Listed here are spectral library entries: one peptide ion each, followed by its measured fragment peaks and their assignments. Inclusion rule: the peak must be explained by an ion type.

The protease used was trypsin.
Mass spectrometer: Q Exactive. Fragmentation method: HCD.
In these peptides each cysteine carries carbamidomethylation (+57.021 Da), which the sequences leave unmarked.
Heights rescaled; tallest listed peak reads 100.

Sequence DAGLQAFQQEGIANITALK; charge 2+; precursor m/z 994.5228
101.072 | 24% <immonium Q>; 120.082 | 38% <immonium F>; 129.103 | 24% <y1-H2O>; 130.087 | 11% <y1-NH3>; 147.113 | 36% <y1>; 171.113 | 22% <internal GL>; 187.072 | 21% <b2>; 242.151 | 32% <internal LQ>; 244.094 | 100% <b3>; 260.198 | 28% <y2>
299.171 | 11% <internal GLQ>; 329.184 | 23% <a4>; 331.235 | 12% <y3>; 357.176 | 50% <b4>; 370.212 | 9% <internal AGLQ>; 432.284 | 32% <y4>; 485.238 | 10% <b5>; 539.248 | 23% <b6-NH3>; 556.275 | 44% <b6>; 659.413 | 23% <y6>
703.344 | 12% <b7>; 730.454 | 46% <y7>; 900.558 | 40% <y9>; 959.459 | 13% <b9>; 1029.599 | 43% <y10>; 1088.498 | 10% <b10>; 1140.618 | 13% <y11-NH3>; 1157.651 | 45% <y11>; 1503.819 | 54% <y14>; 1614.854 | 9% <y15-NH3>
Chance of being right: 99%

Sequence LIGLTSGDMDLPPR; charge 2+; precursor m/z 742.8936
175.119 | 16% <y1>; 199.181 | 74% <a2>; 227.176 | 30% <b2>; 272.172 | 18% <y2>; 284.197 | 45% <b3>; 326.172 | 100% <internal DLP>; 352.201 | 7% <y3-NH3>; 369.225 | 49% <y3>; 482.310 | 30% <y4>; 728.374 | 11% <y6>
900.426 | 20% <y8>; 987.455 | 42% <y9>; 1088.504 | 65% <y10>; 1258.612 | 68% <y12>
Chance of being right: 99%

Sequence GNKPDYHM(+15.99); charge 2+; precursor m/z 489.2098
110.072 | 72% <immonium H>; 136.076 | 19% <immonium Y>; 155.045 | 10% <b2-NH3>; 166.053 | 28% <y1>; 172.072 | 13% <b2>; 239.114 | 11% <y2-CH4SO>; 282.156 | 14% <b3-H2O>; 283.140 | 26% <b3-NH3>; 303.112 | 32% <y2>; 402.178 | 12% <y3-CH4SO>
403.678 | 9% <y6 2+>; 466.174 | 33% <y3>; 513.210 | 27% <internal PDYH>; 614.258 | 58% <y5-CH4SO>; 678.253 | 100% <y5>; 806.348 | 11% <y6>; 812.367 | 6% <b7>
Chance of being right: 99%

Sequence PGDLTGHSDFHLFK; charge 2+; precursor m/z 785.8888
110.072 | 41% <immonium H>; 120.081 | 29% <immonium F>; 129.103 | 34% <y1-H2O>; 130.086 | 18% <y1-NH3>; 147.113 | 61% <y1>; 155.082 | 7% <b2>; 233.165 | 41% <internal LF-CO>; 261.159 | 52% <internal LF>; 270.109 | 89% <b3>; 285.133 | 7% <internal FH>
294.182 | 75% <y2>; 355.198 | 25% <a4>; 383.193 | 14% <b4>; 407.267 | 27% <y3>; 466.230 | 13% <b5-H2O>; 582.758 | 100% <b11 2+>; 639.302 | 38% <b12 2+>; 651.336 | 14% <y11 2+>; 678.320 | 19% <b7>; 691.397 | 23% <y5>
712.835 | 15% <b13 2+>; 737.361 | 14% <y13 2+>; 776.884 | 25% <precursor-H2O 2+>; 880.376 | 24% <b9>; 893.463 | 28% <y7>; 1027.452 | 22% <b10>; 1030.505 | 19% <y8>; 1087.534 | 49% <y9>; 1146.503 | 6% <b11-H2O>; 1164.502 | 30% <b11>
1188.586 | 38% <y10>; 1277.586 | 20% <b12>
Chance of being right: 99%